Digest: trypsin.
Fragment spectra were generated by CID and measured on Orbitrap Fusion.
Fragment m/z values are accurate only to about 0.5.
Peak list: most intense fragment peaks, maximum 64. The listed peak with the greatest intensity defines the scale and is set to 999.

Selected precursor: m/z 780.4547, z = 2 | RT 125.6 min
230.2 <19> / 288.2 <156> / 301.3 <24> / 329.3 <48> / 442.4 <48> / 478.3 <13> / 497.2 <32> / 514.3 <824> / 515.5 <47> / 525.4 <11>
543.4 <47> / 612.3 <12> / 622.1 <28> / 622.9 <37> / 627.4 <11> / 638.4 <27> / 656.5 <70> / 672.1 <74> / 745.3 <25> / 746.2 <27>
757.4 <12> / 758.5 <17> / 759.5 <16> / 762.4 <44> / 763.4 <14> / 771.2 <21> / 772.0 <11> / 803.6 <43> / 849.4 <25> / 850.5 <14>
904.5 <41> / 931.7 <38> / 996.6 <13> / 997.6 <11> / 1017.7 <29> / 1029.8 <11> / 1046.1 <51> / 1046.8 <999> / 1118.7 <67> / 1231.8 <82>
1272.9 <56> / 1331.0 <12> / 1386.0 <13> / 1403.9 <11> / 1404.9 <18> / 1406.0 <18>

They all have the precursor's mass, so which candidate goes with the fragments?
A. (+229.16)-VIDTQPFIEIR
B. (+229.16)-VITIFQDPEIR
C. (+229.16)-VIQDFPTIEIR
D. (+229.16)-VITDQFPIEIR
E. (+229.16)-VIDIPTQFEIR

(+229.16)-VITIFQDPEIR, labeled B.

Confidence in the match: 99%
Assigned peaks: 1046.8 b7; 514.3 y4; 288.2 y2; 1231.8 y10; 656.5 b4; 1118.7 y9; 1272.9 b9; 442.4 b2; 329.3 b1; 543.4 b3; 803.6 b5; 904.5 y7; 931.7 b6; 497.2 y4-NH3; 638.4 b4-H2O; 301.3 a1; 525.4 b3-H2O